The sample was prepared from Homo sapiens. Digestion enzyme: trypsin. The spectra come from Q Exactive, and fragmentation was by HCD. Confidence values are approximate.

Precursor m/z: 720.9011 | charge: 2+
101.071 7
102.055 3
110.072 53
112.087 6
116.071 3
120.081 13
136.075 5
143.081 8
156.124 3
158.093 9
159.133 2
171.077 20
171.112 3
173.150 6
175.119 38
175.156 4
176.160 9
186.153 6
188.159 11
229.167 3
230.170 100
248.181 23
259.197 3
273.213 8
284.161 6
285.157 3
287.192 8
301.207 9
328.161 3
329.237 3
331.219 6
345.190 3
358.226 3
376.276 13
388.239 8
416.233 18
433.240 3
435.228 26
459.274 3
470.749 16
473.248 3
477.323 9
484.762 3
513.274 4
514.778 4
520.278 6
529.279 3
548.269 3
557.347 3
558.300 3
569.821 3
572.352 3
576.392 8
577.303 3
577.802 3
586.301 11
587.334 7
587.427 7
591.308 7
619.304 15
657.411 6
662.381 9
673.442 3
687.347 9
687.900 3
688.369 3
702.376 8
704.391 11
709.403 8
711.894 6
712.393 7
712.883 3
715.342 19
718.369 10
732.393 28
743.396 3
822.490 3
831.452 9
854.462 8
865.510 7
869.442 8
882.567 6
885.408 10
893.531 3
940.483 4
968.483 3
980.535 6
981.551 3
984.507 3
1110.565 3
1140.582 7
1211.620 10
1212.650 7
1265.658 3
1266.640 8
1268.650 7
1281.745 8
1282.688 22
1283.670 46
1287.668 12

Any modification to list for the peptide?
Reportable modification: yes; a TMT 6/10/11-plex tag on the N-terminus and carbamidomethylation on C2.

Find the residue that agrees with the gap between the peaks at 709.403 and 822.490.
The gap is 113.087, which matches leucine or isoleucine (L/I), residue mass 113.084.

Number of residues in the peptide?
Residue count: 11.

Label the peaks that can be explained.
175.119 is y1 +R, 572.352 is y5, 709.403 is y6 +H, 822.490 is y7 +I, 893.531 is y8 +A, 1140.582 is y10 +C(+57.02)S, 301.207 is b1 +(+229.16)-A, 548.269 is b3 +C(+57.02)S, 619.304 is b4 +A, 732.393 is b5 +I, 869.442 is b6 +H, 435.228 is b6²⁺, 940.483 is b7 +A, 470.749 is b7²⁺, 520.278 is b8²⁺ +V, 577.303 is b9²⁺ +N, 158.093 is y1-NH3, 273.213 is a1, 433.240 is a2, 591.308 is a4, 704.391 is a5, 711.894 is p-H2O²⁺, 712.393 is p-NH3²⁺, 285.157 is int(AVN), 110.072 is imm(H), 112.087 is imm(R-NH3), 230.170 is whole tag, 577.802 is b9²⁺ 13C

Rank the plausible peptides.
(+229.16)-AC(+57.02)SAIHAVNLR
Match confidence: very strong
Other contenders: none found

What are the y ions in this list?
y1, y5, y6, y7, y8 and y10.

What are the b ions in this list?
b1, b3, b4, b5, b6, b7, b8 and b9.